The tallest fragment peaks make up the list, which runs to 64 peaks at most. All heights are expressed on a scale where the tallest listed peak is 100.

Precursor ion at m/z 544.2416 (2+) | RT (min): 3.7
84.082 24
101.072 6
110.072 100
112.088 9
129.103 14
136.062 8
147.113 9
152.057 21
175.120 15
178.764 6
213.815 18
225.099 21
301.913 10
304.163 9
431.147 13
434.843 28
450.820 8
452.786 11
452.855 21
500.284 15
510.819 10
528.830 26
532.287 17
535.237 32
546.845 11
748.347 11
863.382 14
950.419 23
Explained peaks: imm. H 110.072; parent-H2O++ 535.237; y8 950.419; b2 225.099; y4 532.287; y1 175.120; y7 863.382; y6 748.347; imm. R-NH3 112.088; imm. Q 101.072
Peptide call: HSDTDQQTR
Confidence in the match: 0.99
Mods: none | Molecular formula: C41H66N16O19 | Error: -0.3 ppm | Backbone bonds with an ion: 5 of 8 | Taxon: Homo sapiens

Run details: Taxon: Homo sapiens. Sample details: time: 7 h; method: label-free. Protease for the digest: trypsin. Frag. method: HCD.